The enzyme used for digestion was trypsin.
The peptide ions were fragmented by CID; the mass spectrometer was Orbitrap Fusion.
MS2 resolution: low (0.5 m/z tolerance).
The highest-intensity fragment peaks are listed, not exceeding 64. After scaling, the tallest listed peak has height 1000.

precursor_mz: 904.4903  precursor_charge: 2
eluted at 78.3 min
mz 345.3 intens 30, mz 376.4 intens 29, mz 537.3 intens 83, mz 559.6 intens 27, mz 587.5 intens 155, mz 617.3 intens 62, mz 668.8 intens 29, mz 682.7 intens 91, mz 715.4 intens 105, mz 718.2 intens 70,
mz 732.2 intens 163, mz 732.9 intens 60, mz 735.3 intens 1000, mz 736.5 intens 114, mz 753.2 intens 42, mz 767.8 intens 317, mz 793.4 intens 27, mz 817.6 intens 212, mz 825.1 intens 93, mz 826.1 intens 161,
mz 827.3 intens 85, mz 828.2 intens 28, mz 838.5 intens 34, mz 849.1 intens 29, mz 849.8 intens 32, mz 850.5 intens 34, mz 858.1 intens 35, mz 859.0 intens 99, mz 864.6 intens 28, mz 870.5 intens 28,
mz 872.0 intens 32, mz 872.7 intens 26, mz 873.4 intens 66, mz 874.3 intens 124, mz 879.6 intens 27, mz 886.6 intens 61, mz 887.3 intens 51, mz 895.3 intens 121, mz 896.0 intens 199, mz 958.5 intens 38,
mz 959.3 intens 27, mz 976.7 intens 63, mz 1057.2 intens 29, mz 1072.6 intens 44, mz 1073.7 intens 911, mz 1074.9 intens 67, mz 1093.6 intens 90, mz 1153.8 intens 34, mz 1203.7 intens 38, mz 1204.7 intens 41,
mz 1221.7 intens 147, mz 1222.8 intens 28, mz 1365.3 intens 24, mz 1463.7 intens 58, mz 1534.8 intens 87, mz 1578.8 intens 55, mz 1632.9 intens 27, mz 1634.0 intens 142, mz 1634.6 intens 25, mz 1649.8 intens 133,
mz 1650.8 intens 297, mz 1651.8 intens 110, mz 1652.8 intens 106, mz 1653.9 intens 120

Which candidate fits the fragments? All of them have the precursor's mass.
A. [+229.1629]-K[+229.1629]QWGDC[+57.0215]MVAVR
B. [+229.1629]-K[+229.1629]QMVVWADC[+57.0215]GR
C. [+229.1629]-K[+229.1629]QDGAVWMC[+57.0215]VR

The peptide is [+229.1629]-K[+229.1629]QWGDC[+57.0215]MVAVR (A). How many b and y ions match? 18 for A, 6 for B and 13 for C.

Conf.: 99%
Peaks accounted for: 345.3: y3; 537.3: b5^2+; 559.6: a1; 587.5: b1; 715.4: b2; 735.3: y6; 736.5: y6 iso1; 767.8: b9^2+; 817.6: b10^2+; 850.5: y7; 895.3: p-H2O^2+; 958.5: b4; 959.3: b4 iso1; 1073.7: b5; 1093.6: y9; 1203.7: y10-H2O; 1204.7: y10-NH3; 1221.7: y10; 1222.8: y10 iso1; 1463.7: b8; 1534.8: b9; 1634.0: b10